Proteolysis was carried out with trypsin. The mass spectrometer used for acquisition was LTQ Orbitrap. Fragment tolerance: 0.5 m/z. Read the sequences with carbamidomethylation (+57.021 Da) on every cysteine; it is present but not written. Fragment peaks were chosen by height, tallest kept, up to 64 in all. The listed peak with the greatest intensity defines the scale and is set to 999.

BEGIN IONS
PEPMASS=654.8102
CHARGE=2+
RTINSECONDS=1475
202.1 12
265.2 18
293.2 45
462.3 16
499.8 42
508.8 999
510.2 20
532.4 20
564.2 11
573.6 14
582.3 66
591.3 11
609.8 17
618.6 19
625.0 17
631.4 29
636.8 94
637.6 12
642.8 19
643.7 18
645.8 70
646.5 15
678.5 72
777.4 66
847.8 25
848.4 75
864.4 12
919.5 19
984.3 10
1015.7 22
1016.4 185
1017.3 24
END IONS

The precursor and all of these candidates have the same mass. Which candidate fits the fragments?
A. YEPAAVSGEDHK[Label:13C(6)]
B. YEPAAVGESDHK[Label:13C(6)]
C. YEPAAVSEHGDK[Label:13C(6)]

Answer: C

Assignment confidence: 0.99
Identified fragments: 508.8 is y10++, 1016.4 is y10+, 848.4 is y8+, 678.5 is y6+, 645.8 is p-H2O++, 777.4 is y7+, 293.2 is b2+, 499.8 is y10-H2O++, 631.4 is b6+, 1017.3 is y10+ iso1, 265.2 is a2+, 462.3 is y4+, 591.3 is y5+